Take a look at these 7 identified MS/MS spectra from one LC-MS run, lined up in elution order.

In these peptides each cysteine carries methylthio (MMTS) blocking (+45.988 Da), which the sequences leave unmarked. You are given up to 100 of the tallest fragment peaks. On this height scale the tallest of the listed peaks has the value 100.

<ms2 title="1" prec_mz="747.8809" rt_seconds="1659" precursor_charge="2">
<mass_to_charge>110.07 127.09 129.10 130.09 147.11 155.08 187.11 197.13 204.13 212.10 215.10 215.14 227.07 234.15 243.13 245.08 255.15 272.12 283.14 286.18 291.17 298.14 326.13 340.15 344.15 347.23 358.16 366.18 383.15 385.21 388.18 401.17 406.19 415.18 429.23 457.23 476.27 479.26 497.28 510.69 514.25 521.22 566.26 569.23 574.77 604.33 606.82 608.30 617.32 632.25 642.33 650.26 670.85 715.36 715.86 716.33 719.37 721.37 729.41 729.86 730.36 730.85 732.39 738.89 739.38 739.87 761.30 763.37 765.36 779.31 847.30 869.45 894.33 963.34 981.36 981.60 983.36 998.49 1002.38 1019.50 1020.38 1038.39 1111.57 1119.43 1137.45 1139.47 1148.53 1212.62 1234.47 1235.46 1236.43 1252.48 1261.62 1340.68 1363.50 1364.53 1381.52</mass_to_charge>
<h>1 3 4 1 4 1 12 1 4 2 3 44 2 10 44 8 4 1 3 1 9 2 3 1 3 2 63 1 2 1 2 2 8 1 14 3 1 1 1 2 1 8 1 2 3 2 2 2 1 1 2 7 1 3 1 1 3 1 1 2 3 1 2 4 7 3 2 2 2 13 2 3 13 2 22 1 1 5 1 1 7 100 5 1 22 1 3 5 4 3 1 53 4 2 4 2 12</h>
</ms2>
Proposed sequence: GPGATLEHQQEISK
Estimated probability: 90%
Mods: none | Monoisotopic mass: 1493.7474 Da | Mass error: -0.1 ppm | Protein's organism: Rattus norvegicus | Neutral mass: 1493.747 Da
Interpreted peaks: 110.07 imm. H, 127.09 a2, 129.10 y1-H2O, 130.09 y1-NH3, 147.11 y1, 155.08 b2, 212.10 b3, 234.15 y2, 255.15 a4, 283.14 b4, 347.23 y3, 366.18 b5-H2O, 476.27 y4, 479.26 b6-H2O, 497.28 b6, 566.26 b11-NH3²⁺, 574.77 b11²⁺, 604.33 y5, 606.82 y10²⁺, 608.30 b7-H2O, 642.33 y11²⁺, 670.85 y12²⁺, 715.36 y6-NH3, 719.37 y13²⁺, 732.39 y6, 738.89 precursor-H2O²⁺, 739.38 precursor-NH3²⁺, 763.37 b8, 869.45 y7, 998.49 y8, 1019.50 b10, 1111.57 y9, 1148.53 b11, 1212.62 y10, 1261.62 b12, 1340.68 y12
Further peaks fit a co-eluting peptide: IEDVGSDEEDDSGK (2+), giving 204.13 y2, 243.13 b2, 291.17 y3, 358.16 b3, 406.19 y4, 457.23 b4, 514.25 b5, 521.22 y5, 650.26 y6, 779.31 y7, 894.33 y8, 981.36 y9, 1038.39 y10, 1137.45 y11, 1252.48 y12, 1381.52 y13

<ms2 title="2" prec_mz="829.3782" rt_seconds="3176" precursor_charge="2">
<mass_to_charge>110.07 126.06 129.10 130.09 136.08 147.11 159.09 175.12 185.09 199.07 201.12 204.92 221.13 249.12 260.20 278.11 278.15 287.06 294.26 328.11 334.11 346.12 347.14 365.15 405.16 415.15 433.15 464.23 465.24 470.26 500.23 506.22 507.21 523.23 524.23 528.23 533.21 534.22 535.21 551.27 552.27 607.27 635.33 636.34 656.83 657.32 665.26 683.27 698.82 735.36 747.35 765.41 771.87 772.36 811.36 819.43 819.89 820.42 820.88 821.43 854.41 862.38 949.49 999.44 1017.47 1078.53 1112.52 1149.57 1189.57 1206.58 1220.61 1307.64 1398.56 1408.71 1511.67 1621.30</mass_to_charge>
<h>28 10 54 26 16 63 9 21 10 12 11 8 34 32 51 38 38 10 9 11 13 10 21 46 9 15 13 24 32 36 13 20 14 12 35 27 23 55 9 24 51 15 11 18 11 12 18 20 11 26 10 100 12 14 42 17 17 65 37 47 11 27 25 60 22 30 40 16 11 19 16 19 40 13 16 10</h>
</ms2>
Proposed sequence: DTESLLHDENEDLK
Estimated probability: 99%
Mods: none | Monoisotopic mass: 1656.7479 Da | Mass error: -3.6 ppm | Protein's organism: Rattus norvegicus | Neutral mass: 1656.742 Da
Interpreted peaks: 110.07 imm. H, 129.10 y1-H2O, 130.09 y1-NH3, 147.11 y1, 199.07 b2-H2O, 260.20 y2, 328.11 b3-H2O, 346.12 b3, 405.16 a4, 415.15 b4-H2O, 433.15 b4, 500.23 y8²⁺, 528.23 b5-H2O, 656.83 y11²⁺, 657.32 y11²⁺ M+1, 747.35 y6, 771.87 y13²⁺, 820.88 precursor-NH3²⁺, 862.38 y7, 999.44 y8, 1112.52 y9, 1398.56 b12, 1511.67 b13

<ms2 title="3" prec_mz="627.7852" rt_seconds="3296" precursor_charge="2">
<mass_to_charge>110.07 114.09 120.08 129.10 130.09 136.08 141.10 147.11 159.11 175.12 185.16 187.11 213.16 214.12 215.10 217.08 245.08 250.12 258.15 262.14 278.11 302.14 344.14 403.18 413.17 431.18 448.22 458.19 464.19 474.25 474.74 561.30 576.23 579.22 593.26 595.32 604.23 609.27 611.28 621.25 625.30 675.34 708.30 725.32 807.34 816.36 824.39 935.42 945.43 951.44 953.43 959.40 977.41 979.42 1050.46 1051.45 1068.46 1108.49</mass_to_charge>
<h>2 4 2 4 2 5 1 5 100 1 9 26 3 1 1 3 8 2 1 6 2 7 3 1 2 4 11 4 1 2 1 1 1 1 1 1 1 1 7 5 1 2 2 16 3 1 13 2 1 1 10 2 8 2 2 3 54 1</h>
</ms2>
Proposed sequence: SVDEVNYWDK
Estimated probability: 99%
Mods: none | Monoisotopic mass: 1253.5564 Da | Mass error: -0.5 ppm | Protein's organism: Rattus norvegicus | Neutral mass: 1253.556 Da
Interpreted peaks: 129.10 y1-H2O, 130.09 y1-NH3, 136.08 imm. Y, 147.11 y1, 159.11 a2, 187.11 b2, 214.12 internal VN, 215.10 internal VD, 217.08 internal DE-CO, 245.08 internal DE, 250.12 internal NY-CO, 262.14 y2, 278.11 internal NY, 302.14 b3, 344.14 internal VDE, 403.18 a4, 413.17 b4-H2O, 431.18 b4, 448.22 y3, 458.19 internal DEVN, 464.19 internal NYW, 579.22 internal NYWD, 611.28 y4, 708.30 y5-NH3, 725.32 y5, 824.39 y6, 935.42 y7-H2O, 953.43 y7, 1050.46 y8-H2O, 1051.45 y8-NH3, 1068.46 y8

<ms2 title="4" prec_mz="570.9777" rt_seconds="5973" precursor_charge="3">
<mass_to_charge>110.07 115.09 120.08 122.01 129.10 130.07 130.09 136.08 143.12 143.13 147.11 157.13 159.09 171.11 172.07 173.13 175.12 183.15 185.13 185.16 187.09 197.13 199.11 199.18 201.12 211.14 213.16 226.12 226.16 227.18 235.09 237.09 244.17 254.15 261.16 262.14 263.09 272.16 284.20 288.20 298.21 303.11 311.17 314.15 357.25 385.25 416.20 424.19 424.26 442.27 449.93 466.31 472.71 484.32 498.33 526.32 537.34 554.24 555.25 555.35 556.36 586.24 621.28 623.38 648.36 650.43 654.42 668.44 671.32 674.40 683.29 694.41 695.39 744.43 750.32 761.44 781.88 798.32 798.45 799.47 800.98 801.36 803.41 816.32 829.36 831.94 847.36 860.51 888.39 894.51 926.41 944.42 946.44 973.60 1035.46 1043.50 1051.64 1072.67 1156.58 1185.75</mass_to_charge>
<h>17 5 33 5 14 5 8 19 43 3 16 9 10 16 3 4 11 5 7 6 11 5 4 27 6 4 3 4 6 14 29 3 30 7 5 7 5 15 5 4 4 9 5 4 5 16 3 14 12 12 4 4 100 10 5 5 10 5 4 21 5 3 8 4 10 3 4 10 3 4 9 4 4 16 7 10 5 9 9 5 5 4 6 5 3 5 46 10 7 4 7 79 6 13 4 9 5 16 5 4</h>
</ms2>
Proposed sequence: GIISALLVPPETEEDK
Estimated probability: 99%
Mods: none | Monoisotopic mass: 1709.9087 Da | Mass error: +1.5 ppm | Protein's organism: Rattus norvegicus | Neutral mass: 1709.911 Da
Interpreted peaks: 129.10 y1-H2O, 130.09 y1-NH3, 143.12 a2, 147.11 y1, 157.13 internal AL-CO, 171.11 b2, 173.13 internal IS-CO, 185.13 internal AL, 185.16 internal LV-CO, 187.09 y3-H2O²⁺, 197.13 internal VP, 199.18 internal II-CO, 201.12 internal IS, 213.16 internal LV, 227.18 internal II, 254.15 internal ISA-H2O, 262.14 y2, 272.16 internal ISA, 284.20 b3, 298.21 internal ALL, 385.25 internal IISA, 424.19 y7²⁺, 424.26 b5-H2O, 442.27 b5, 472.71 y8²⁺, 537.34 b6-H2O, 555.35 b6, 621.28 y5, 650.43 b7-H2O, 668.44 b7, 683.29 internal PPETEE, 750.32 y6, 829.36 y7-H2O, 847.36 y7, 926.41 y8-H2O, 944.42 y8, 1043.50 y9, 1156.58 y10

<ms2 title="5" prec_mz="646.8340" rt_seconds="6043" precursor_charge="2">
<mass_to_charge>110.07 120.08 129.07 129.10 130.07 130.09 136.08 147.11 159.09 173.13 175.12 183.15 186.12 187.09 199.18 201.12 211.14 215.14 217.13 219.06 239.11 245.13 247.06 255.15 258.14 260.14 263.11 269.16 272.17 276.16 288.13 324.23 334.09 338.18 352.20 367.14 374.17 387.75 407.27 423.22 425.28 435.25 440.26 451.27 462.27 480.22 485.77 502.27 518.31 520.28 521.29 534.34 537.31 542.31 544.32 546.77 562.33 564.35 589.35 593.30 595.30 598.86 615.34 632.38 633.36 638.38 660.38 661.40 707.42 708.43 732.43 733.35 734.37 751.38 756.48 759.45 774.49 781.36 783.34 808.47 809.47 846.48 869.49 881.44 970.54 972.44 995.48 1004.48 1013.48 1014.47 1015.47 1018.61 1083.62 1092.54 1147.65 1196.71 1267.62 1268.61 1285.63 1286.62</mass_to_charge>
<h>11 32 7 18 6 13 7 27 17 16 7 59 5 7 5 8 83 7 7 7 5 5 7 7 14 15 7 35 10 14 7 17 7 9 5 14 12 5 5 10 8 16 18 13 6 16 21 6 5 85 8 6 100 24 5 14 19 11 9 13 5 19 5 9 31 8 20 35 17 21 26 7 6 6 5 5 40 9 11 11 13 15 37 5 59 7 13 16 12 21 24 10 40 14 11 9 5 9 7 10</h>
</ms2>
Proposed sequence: SIPCSVAAFVPR
Estimated probability: 90%
Mods: only the fixed ones | Monoisotopic mass: 1291.6417 Da | Mass error: +9.1 ppm | Protein's organism: Rattus norvegicus | Neutral mass: 1291.653 Da
Interpreted peaks: 120.08 imm. F, 173.13 a2, 175.12 y1, 201.12 b2, 255.15 y2-NH3, 272.17 y2, 518.31 y4, 546.77 y10²⁺, 589.35 y5, 660.38 y6, 759.45 y7, 846.48 y8, 995.48 y9, 1092.54 y10

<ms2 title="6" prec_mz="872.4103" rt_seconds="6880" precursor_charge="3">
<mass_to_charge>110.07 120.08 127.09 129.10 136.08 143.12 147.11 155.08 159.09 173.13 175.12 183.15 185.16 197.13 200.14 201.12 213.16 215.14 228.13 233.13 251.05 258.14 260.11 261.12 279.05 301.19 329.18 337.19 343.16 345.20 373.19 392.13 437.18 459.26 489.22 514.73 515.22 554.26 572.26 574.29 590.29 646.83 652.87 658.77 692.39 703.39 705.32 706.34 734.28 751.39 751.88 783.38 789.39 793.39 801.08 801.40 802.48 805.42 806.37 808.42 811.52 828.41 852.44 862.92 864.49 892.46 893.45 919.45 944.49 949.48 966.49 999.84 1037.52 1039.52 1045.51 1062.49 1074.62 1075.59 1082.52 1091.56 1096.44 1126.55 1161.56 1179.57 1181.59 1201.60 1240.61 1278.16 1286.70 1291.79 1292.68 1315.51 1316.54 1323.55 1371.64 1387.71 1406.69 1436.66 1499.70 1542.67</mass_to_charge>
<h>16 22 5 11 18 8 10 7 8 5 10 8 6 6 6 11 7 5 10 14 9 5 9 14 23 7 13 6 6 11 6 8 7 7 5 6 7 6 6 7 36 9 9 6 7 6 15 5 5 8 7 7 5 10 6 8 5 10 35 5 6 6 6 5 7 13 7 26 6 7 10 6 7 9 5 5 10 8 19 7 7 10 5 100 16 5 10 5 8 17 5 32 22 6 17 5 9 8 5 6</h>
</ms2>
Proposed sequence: CELSSSVQTDINLPYLTMDASGPK
Estimated probability: 99%
Mods: only the fixed ones | Monoisotopic mass: 2614.1965 Da | Mass error: +4.8 ppm | Neutral mass: 2614.209 Da
Interpreted peaks: 129.10 y1-H2O, 136.08 imm. Y, 147.11 y1, 251.05 a2, 279.05 b2, 301.19 y3, 329.18 internal VQT, 343.16 internal DIN, 392.13 b3, 459.26 y5, 574.29 y6, 590.29 y11²⁺, 646.83 y12²⁺, 705.32 y7, 734.28 b7-H2O, 751.39 y14-H2O²⁺, 751.88 y14-NH3²⁺, 806.37 y8, 919.45 y9, 1082.52 y10, 1096.44 b10, 1161.56 y11-H2O, 1179.57 y11, 1323.55 b12, 1406.69 y13, 1436.66 b13

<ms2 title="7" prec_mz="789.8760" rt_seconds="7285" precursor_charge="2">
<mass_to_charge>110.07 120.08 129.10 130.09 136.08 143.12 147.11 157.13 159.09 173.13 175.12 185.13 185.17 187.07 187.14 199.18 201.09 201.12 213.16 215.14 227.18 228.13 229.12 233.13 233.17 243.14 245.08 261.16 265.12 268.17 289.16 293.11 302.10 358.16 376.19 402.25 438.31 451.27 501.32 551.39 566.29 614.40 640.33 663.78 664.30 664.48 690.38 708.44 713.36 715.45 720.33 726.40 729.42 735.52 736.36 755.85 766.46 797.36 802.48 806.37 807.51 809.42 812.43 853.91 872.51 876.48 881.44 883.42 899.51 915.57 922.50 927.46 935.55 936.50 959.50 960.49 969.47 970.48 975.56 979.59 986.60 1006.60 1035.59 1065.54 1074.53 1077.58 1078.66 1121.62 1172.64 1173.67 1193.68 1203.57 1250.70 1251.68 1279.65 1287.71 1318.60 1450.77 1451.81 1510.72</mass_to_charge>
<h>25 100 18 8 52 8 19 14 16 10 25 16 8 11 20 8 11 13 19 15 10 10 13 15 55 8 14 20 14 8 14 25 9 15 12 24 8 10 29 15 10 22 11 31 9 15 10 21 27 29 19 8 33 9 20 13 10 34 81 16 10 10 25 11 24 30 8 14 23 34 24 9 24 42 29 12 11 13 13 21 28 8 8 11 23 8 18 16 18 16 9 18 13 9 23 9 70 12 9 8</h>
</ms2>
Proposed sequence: FLDEDFVFDIYR
Estimated probability: 99%
Mods: none | Monoisotopic mass: 1577.7402 Da | Mass error: -1.7 ppm | Neutral mass: 1577.737 Da
Interpreted peaks: 120.08 imm. F, 136.08 imm. Y, 175.12 y1, 233.17 a2, 261.16 b2, 358.16 internal LDE, 376.19 b3, 451.27 y3, 566.29 y4, 713.36 y5, 812.43 y6, 959.50 y7, 1074.53 y8, 1203.57 y9, 1318.60 y10

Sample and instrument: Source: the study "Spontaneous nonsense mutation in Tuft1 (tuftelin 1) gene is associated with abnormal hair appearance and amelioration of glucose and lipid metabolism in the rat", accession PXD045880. Taxonomy: Rattus norvegicus. Sample details: strain: BXH6 recombinant inbred; material: liver; genotype: Tuft1 nonsense mutant. Digest: trypsin. Mass spectrometer Orbitrap Exploris 480, fragmentation HCD.